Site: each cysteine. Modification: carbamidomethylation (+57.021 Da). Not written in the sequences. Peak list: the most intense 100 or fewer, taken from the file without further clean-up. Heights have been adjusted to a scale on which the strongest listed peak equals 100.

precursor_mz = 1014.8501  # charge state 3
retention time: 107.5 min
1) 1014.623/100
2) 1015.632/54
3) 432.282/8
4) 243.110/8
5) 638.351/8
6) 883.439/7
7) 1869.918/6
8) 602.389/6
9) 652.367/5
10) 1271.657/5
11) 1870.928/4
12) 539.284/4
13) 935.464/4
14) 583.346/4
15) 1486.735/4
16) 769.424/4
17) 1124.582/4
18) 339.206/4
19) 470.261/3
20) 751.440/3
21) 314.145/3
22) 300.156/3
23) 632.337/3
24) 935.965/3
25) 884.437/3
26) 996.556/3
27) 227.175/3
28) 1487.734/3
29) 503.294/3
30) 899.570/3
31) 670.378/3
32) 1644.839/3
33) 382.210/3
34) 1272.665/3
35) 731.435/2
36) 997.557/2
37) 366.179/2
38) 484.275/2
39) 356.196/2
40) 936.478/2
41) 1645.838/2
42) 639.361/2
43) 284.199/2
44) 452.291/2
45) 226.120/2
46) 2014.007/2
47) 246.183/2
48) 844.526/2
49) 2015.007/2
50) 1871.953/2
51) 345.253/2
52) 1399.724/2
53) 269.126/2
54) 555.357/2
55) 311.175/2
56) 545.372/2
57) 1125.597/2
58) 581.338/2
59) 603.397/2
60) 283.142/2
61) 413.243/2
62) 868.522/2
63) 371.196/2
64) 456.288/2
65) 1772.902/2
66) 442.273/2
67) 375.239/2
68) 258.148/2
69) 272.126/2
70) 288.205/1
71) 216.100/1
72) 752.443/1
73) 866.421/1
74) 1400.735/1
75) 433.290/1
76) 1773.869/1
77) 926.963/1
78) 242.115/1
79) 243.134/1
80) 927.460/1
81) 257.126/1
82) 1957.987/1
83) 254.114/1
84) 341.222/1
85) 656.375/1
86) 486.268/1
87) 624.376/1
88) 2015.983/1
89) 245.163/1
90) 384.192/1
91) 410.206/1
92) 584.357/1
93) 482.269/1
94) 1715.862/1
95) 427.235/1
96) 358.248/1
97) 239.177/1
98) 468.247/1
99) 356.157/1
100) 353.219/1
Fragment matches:
288.205 → y2
503.294 → y4
632.337 → y5
883.439 → y7
1124.582 → y9
1271.657 → y10
1399.724 → y11
1486.735 → y12
1644.839 → y14
1715.862 → y15
1772.902 → y16
1869.918 → y17
935.464 → y17++
2014.007 → y19
227.175 → b2
284.199 → b3
341.222 → b4
486.268 → y4-NH3
866.421 → y7-NH3
926.963 → y17-NH3++
226.120 → int PGA
242.115 → int GSP
243.110 → int GGQ
257.126 → int GQA
258.148 → int SLG
283.142 → int PGAG
314.145 → int GGQA
356.196 → int QIN
384.192 → int PGAGT
884.437 → y7 iso1
927.460 → y17-NH3++ iso1
935.965 → y17++ iso1
1272.665 → y10 iso1
1400.735 → y11 iso1
1487.734 → y12 iso1
1645.838 → y14 iso1
1870.928 → y17 iso1
2015.007 → y19 iso1
Candidates:
- LIGGQASTTSLGSPGAGTSQFQINHENTLR	0.99
Chemical formula: C128H208N40O46
Precursor mass error: +3.9 ppm
Share of listed intensity explained: 26%
Backbone bonds with an ion: 16 of 29
Protein match: Uncharacterized protein (CHLRE_12g531800v5, A8IVW2)
Residues: 14-43
Neutral mass: 3041.528 Da

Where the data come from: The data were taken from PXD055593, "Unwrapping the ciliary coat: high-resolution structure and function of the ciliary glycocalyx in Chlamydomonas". Sample organism: Chlamydomonas reinhardtii. Experimental condition: strain: M32; genotype: wild type; material: isolated cilia. The peptides result from digestion with trypsin. The spectra come from Q Exactive HF, and fragmentation was by HCD.